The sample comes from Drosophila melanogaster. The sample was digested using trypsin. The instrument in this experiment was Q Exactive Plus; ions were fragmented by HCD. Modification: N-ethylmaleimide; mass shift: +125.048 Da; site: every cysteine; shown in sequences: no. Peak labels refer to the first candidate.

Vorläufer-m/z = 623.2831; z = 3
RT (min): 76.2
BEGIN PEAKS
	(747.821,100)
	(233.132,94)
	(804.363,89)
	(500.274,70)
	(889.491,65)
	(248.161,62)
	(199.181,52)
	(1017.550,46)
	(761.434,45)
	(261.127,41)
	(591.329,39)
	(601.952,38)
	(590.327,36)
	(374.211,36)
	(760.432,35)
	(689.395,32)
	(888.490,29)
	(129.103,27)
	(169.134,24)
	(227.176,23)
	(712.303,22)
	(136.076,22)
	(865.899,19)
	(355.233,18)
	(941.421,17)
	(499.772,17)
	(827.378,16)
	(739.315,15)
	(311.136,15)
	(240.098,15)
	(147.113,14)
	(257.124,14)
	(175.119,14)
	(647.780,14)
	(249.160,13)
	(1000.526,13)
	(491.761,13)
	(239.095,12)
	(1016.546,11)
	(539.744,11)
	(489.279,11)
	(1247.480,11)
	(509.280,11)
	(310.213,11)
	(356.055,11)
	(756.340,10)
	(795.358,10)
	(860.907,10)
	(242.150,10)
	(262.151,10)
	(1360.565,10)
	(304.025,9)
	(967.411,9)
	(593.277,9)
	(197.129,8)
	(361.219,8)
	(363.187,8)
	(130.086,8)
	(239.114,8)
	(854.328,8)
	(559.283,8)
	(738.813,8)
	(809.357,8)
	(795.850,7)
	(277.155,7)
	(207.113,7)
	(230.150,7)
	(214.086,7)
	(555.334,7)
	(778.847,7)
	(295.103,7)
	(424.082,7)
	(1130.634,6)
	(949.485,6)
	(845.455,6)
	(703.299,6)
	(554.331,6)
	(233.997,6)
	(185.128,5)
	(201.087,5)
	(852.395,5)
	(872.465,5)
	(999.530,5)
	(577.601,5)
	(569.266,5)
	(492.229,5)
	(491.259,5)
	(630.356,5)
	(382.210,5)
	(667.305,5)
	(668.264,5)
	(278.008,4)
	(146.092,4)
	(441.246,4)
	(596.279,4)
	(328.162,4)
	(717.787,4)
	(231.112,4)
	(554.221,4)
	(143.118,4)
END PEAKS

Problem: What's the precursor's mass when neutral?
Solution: (m/z − 1.00728) × 3 = 1866.827 Da.

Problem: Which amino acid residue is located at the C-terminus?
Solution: Lysine, written K.

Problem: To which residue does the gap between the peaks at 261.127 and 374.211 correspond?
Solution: Gap of 113.084 observed, consistent with residue mass 113.084 for leucine or isoleucine (L/I).

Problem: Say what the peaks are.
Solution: 147.11 = y1 +K, 248.16 = y2 +T, 363.19 = y3 +D, 492.23 = y4 +E, 593.28 = y5 +T, 756.34 = y6 +Y, 827.38 = y7 +A, 941.42 = y8 +N, 539.74 = y9^2 +H, 647.78 = y11^2 +TD, 712.30 = y12^2 +E, 747.82 = y13^2 +A, 804.36 = y14^2 +I, 860.91 = y15^2 +L, 261.13 = b2 +M[Oxidation]L, 374.21 = b3 +I, 129.10 = y1-H2O, 130.09 = y1-NH3, 230.15 = y2-H2O, 739.32 = y6-NH3, 703.30 = y12-H2O^2, 738.81 = y13-H2O^2, 795.36 = y14-H2O^2, 795.85 = y14-NH3^2, 852.40 = y15-NH3^2, 197.13 = b2-CH4SO, 310.21 = b3-CH4SO, 233.13 = a2, 601.95 = precursor-CH4SO^3, 136.08 = imm. Y

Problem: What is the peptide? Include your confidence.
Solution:
1. M[Oxidation]LIAETDHNAYTEDTK (confidence 99%)

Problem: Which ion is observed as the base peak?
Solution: Peak m/z 747.821 -> y13^2: the last 13 residues (AETDHNAYTEDTK), charge 2+.

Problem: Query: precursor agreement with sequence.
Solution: Computed m/z 623.2841, giving -1.7 ppm error.